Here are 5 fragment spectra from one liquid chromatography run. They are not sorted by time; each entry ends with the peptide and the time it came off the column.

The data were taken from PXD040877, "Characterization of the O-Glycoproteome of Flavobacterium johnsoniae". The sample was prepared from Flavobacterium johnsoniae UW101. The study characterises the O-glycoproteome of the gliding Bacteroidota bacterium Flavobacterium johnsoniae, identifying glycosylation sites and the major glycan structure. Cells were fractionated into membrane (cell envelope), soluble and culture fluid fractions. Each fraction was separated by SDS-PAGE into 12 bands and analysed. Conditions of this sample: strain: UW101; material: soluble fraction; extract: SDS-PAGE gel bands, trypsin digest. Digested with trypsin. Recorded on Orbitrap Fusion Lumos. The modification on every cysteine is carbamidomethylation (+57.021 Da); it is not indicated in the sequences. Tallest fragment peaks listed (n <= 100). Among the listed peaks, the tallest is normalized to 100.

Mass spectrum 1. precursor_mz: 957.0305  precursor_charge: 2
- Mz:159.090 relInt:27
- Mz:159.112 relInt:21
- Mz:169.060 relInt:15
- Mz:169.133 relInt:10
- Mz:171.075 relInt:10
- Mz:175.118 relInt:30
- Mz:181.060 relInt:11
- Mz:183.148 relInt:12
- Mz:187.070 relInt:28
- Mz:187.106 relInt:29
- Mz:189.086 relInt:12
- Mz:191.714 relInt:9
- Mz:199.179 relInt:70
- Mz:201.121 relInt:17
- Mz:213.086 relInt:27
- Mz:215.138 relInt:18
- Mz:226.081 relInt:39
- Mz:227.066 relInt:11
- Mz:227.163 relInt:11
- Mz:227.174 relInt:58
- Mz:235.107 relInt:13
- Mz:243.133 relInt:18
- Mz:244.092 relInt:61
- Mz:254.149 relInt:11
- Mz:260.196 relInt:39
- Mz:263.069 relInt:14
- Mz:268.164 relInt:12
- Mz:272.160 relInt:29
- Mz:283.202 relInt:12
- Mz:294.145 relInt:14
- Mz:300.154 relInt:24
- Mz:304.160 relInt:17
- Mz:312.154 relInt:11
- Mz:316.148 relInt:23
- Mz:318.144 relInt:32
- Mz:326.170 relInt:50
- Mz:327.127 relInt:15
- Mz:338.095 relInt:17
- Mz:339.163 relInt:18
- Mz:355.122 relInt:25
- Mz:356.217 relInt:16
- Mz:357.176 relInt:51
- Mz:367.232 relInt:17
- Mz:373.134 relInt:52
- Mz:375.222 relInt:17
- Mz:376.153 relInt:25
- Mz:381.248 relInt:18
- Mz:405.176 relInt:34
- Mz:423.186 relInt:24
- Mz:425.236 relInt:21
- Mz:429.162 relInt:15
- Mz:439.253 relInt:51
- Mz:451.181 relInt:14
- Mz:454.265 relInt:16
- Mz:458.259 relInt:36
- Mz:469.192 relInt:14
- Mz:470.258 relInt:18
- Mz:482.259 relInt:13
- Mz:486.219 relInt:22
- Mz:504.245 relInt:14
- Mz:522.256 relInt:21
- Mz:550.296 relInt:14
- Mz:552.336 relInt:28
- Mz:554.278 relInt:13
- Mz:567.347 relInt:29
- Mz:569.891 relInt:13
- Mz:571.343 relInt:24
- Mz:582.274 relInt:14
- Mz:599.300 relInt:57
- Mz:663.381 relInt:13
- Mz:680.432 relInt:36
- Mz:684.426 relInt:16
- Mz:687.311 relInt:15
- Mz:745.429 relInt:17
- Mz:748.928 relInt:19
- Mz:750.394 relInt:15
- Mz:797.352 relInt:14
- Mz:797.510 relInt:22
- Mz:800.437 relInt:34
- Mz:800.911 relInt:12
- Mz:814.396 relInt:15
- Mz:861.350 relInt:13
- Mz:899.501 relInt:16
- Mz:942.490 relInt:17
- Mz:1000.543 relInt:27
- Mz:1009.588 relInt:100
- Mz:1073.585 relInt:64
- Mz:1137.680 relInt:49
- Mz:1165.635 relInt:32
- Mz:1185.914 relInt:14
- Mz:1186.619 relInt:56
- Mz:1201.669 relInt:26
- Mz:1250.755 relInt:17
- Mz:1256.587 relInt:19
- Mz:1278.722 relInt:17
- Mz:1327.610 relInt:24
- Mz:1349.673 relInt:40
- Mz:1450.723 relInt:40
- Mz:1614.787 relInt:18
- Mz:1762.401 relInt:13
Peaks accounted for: y2+ 260.20, y3+ 375.22, y4+ 522.26, y9+ 1073.59, y10+ 1201.67, b2+ 227.17, b3+ 356.22, b4+ 470.26, b5+ 599.30, b10+ 1165.64, b11+ 1278.72, y4-CH4SO+ 458.26, y4-H2O+ 504.25, y5-CH4SO+ 571.34, y6-CH4SO+ 684.43, y7-CH4SO+ 797.51, y9-CH4SO+ 1009.59, y10-CH4SO+ 1137.68, b5-NH3+ 582.27, a2+ 199.18
Potential peptides:
  LLENEIKPDIIIM[+15.9949]DLK (prob. 99%)
Recorded at 39.4 min

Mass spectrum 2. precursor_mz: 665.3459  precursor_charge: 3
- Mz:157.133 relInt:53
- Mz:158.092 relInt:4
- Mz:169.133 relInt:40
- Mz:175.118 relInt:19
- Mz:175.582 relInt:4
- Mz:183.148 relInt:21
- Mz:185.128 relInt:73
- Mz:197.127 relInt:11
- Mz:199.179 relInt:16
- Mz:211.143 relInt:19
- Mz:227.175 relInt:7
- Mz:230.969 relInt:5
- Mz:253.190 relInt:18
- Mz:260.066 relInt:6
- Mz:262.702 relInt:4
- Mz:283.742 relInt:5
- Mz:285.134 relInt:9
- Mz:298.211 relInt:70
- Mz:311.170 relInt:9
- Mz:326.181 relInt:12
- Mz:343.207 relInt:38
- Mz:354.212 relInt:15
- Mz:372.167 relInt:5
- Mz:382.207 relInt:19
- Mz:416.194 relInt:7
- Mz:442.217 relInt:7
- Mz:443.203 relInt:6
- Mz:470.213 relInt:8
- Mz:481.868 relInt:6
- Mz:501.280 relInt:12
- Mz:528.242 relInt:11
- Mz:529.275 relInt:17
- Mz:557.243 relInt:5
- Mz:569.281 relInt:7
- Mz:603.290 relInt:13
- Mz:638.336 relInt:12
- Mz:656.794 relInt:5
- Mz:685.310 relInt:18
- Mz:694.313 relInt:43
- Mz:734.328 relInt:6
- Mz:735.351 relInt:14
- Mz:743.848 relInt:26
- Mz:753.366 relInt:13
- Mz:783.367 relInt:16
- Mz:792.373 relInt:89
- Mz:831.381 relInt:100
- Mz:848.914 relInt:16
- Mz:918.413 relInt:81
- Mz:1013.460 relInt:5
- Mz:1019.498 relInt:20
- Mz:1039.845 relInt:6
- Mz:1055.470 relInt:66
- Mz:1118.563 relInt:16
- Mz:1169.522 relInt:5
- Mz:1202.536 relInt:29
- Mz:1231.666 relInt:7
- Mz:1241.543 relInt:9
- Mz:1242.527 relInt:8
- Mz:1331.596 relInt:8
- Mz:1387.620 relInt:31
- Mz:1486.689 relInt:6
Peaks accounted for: y1+ 175.12, y3+ 343.21, y5+ 603.29, y6+ 734.33, y7+ 831.38, y7++ 416.19, y8+ 918.41, y9+ 1055.47, y9++ 528.24, y10+ 1202.54, y13+ 1387.62, y13++ 694.31, y14+ 1486.69, y14++ 743.85, y15++ 792.37, y16++ 848.91, b2+ 185.13, b3+ 298.21, y1-NH3+ 158.09, y3-NH3+ 326.18, y12-H2O++ 656.79, y13-H2O++ 685.31, y15-H2O++ 783.37, a2+ 157.13, int. PV-CO 169.13, int. LP-CO 183.15, int. PV 197.13, int. LI-CO 199.18, int. LP 211.14, int. LI 227.18, int. FH 285.13, int. PVGG 311.17, int. FHS 372.17, int. PVGGA 382.21, int. AFHS 443.20, int. PVGGAF 529.28
Potential peptides:
  ALILPVGGAFHSPMMEPAR (prob. 99%)
Recorded at 38.0 min

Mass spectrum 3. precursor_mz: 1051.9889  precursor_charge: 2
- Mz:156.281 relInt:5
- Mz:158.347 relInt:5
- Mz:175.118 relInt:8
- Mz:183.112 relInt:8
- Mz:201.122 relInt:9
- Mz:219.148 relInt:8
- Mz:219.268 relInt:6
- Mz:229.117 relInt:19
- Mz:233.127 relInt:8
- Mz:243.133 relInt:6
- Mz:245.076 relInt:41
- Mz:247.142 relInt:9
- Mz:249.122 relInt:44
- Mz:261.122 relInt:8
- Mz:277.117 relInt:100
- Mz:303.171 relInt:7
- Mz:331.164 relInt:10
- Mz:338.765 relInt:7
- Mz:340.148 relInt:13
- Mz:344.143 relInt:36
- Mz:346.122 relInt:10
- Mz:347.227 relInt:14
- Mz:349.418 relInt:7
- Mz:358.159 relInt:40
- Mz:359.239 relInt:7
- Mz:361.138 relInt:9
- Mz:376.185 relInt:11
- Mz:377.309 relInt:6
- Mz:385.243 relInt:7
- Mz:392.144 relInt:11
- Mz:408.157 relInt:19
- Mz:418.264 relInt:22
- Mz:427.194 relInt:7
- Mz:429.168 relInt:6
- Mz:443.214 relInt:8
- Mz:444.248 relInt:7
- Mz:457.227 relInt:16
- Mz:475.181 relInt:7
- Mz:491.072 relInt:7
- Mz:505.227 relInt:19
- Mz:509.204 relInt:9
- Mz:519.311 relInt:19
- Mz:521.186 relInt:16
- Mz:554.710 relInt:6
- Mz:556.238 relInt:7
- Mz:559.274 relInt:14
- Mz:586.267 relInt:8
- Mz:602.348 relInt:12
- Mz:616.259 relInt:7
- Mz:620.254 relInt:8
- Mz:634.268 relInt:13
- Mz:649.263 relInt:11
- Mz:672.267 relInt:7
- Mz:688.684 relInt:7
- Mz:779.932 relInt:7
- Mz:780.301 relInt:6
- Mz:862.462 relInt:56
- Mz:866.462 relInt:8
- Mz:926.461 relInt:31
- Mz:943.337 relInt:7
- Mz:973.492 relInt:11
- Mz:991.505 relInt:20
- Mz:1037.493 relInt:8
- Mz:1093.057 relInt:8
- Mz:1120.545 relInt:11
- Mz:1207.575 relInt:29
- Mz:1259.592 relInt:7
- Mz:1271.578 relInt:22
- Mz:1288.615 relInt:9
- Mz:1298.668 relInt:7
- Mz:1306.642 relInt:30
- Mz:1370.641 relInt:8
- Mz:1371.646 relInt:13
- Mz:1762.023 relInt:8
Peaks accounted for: y3+ 347.23, y4+ 418.26, y5+ 519.31, y8+ 926.46, y11+ 1271.58, y12+ 1370.64, b2+ 277.12, b4+ 505.23, b5+ 634.27, y6-CH4SO+ 602.35, y8-CH4SO+ 862.46, y9-CH4SO+ 991.51, y9-H2O+ 1037.49, y10-CH4SO+ 1120.55, y11-CH4SO+ 1207.58, y12-CH4SO+ 1306.64, b5-H2O+ 616.26, a2+ 249.12, int. EID-H2O 340.15, int. DEV 344.14, int. SEE 346.12, int. EID 358.16, int. PYM[+15.9949] 408.16, int. DEVV 443.21, int. IDEV 457.23, int. PYM[+15.9949]T 509.20, y12+ 13C 1371.65
Potential peptides:
  FEIDEVVSEEPYM[+15.9949]TASIK (prob. 99%)
Recorded at 38.9 min

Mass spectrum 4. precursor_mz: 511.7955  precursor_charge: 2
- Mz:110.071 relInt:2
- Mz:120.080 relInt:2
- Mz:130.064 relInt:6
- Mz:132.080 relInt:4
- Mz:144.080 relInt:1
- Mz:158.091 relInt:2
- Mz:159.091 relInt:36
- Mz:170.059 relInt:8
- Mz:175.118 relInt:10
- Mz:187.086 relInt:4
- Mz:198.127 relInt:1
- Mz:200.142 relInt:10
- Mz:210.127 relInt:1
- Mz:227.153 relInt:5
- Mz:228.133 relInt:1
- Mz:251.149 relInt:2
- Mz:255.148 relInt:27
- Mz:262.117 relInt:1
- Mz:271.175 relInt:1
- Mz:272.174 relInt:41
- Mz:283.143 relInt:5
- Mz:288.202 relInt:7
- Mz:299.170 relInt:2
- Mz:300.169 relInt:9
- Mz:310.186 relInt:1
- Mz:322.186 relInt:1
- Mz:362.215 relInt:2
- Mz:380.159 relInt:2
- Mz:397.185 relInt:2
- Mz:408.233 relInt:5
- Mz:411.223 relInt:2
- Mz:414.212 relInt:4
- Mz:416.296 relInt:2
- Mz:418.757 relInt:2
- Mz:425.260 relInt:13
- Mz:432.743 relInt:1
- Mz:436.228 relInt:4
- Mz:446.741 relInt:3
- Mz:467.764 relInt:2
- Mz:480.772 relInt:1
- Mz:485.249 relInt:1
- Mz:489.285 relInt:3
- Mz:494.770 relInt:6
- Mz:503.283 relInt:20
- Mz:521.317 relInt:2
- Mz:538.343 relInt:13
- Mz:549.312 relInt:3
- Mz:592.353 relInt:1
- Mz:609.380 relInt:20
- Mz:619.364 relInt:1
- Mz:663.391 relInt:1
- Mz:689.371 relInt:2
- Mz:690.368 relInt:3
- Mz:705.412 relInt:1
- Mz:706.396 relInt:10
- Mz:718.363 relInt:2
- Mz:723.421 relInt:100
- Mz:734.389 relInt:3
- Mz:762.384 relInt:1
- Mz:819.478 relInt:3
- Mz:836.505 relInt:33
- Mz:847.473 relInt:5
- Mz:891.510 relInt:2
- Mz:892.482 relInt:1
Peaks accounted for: y1+ 175.12, y2+ 288.20, y3+ 425.26, y4+ 538.34, y5+ 609.38, y6+ 723.42, y6++ 362.22, y7+ 836.51, y7++ 418.76, b2+ 300.17, b3+ 414.21, b4+ 485.25, y1-NH3+ 158.09, y2-NH3+ 271.18, y3-NH3+ 408.23, y4-NH3+ 521.32, y5-NH3+ 592.35, y6-NH3+ 706.40, y7-NH3+ 819.48, b3-NH3+ 397.19, b6-NH3+ 718.36, a2+ 272.17, precursor-NH3++ 503.28, int. LN 228.13, int. LH 251.15, int. LNA 299.17, int. ALH 322.19, int. NALH 436.23, imm(H) 110.07, imm(W) 159.09
Potential peptides:
  WLNALHIR (prob. 99%)
Recorded at 30.0 min

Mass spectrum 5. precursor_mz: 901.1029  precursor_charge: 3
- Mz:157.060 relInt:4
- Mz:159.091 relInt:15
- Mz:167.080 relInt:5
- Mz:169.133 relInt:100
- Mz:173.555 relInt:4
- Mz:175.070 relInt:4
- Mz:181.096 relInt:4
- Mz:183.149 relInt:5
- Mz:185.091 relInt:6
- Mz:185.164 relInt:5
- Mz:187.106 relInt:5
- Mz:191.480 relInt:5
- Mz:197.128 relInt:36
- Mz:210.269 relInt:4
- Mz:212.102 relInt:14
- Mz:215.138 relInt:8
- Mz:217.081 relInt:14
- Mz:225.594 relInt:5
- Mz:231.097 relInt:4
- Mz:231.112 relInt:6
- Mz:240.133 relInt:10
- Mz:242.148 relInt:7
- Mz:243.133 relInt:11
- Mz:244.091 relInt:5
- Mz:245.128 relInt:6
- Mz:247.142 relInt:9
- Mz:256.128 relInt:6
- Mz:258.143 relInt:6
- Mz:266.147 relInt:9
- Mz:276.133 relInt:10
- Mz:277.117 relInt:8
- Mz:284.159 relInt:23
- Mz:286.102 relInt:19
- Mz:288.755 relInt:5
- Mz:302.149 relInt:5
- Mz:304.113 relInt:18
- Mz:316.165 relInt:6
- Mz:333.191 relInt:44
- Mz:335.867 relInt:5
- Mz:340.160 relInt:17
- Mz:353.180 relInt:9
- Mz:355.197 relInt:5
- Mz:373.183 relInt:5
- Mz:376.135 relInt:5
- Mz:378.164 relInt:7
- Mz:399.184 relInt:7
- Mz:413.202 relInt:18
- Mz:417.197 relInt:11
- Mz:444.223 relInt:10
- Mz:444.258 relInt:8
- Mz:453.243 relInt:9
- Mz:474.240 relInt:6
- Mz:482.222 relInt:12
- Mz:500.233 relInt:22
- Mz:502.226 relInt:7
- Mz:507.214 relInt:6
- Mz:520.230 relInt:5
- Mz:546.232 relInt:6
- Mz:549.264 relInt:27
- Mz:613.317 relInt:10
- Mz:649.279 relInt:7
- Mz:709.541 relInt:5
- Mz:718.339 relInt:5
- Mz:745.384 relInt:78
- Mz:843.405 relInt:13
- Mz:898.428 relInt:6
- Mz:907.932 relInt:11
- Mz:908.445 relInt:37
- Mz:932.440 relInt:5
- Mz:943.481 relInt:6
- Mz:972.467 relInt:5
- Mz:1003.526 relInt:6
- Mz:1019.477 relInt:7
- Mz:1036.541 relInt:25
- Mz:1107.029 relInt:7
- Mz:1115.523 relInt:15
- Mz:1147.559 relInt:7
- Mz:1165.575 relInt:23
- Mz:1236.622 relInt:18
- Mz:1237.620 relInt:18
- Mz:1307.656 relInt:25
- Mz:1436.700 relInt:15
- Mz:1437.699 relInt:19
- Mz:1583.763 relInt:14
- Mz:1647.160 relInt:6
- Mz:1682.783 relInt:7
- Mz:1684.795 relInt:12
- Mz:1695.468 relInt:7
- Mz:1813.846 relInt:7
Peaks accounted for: y2+ 333.19, y4+ 549.26, y6+ 745.38, y7+ 908.45, y8+ 1036.54, y9+ 1165.58, y10+ 1236.62, y11+ 1307.66, y12+ 1436.70, y13+ 1583.76, y14+ 1684.80, y15+ 1813.85, y19++ 1115.52, b3+ 276.13, b4+ 373.18, y2-NH3+ 316.17, y3-H2O+ 444.22, y9-H2O+ 1147.56, y15-H2O++ 898.43, y17-H2O++ 1019.48, int. PVS-H2O 266.15, int. PVS 284.16, int. SSE-H2O 286.10, int. GFP 302.15, int. SSE 304.11, int. ETF 378.16, int. PVSE 413.20, int. SSEI 417.20, int. PVSSE 500.23, int. VSEW 502.23, int. PVSSEI 613.32, imm(W) 159.09, y10+ 13C 1237.62, y12+ 13C 1437.70
Potential peptides:
  AGFPVSSEIETFEAAEKYPVSEWK (prob. 99%)
Recorded at 40.7 min